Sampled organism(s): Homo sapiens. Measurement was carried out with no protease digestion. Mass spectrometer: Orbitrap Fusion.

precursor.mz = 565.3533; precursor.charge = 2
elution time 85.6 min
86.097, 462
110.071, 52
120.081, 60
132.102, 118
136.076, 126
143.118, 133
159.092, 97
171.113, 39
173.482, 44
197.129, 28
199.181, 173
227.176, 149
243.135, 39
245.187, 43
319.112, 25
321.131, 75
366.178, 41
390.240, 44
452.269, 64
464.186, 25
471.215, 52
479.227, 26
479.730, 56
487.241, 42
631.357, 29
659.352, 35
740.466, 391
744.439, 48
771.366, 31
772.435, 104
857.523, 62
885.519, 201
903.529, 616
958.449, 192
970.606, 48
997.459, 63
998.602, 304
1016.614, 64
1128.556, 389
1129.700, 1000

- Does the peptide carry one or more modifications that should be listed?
  No, nothing to report.

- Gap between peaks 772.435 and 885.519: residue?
  The interval measures 113.084 and matches leucine or isoleucine (L/I), residue mass 113.084.

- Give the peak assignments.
  86.10: immonium L/I | 132.10: y1 | 136.08: immonium Y | 199.18: a2 | 227.18: b2 | 243.14: int(EI) | 245.19: y2 | 390.24: b3 | 452.27: y7 2+ | 740.47: y6 | 744.44: a6 | 772.44: b6 | 857.52: a7 | 885.52: b7 | 903.53: y7 | 970.61: a8 | 998.60: b8 | 1016.61: y8 | 1129.70: p

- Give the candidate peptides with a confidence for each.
  LLYPREILI [firm, 99%]

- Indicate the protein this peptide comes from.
  WD repeat-containing protein 11 (WDR11, Q9BZH6), residues 262 to 270.

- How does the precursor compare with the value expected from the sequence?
  Since the calculated m/z is 565.3526, the error works out to +1.2 ppm.

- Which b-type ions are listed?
  b2, b3, b6, b7 and b8.